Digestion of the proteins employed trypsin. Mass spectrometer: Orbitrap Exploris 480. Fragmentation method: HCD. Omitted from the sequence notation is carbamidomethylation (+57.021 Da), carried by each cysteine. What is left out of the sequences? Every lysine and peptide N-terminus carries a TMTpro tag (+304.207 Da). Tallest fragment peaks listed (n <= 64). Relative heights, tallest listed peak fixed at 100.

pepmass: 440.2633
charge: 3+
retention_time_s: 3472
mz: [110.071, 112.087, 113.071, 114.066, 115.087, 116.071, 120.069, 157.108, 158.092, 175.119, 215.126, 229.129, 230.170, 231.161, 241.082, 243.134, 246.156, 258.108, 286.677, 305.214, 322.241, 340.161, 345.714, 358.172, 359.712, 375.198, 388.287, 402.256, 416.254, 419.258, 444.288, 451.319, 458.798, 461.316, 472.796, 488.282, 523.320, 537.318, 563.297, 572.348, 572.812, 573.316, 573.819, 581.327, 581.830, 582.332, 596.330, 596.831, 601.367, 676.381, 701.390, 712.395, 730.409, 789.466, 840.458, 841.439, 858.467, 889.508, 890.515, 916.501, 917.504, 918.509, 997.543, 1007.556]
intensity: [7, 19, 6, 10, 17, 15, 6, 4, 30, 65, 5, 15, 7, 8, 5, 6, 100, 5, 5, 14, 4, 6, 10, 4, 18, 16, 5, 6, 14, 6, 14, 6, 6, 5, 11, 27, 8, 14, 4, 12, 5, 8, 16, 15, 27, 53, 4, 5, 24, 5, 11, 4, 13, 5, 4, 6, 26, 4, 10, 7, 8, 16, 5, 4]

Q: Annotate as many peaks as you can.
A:
y1 +R: 175.12
y2 +A: 246.16
y3 +E: 375.20
y4 +L: 488.28
y5 +L: 601.37
y6 +E: 730.41
y7 +Q: 858.47
b1 +R: 461.32
b1++: 231.16
b3++ +QE: 359.71
b4++ +L: 416.25
b5++ +L: 472.80
b6++ +E: 537.32
y1-H2O: 157.11
y1-NH3: 158.09
y2-NH3: 229.13
y3-NH3: 358.17
y6-H2O: 712.40
y7-H2O: 840.46
y7-NH3: 841.44
b2-NH3: 572.35
b2-NH3++: 286.68
b3-NH3: 701.39
int. EL: 243.13
int. QE: 258.11
immonium R-NH3: 112.09
cleaved tag: 305.21

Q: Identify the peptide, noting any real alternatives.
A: RQELLEAR, 99%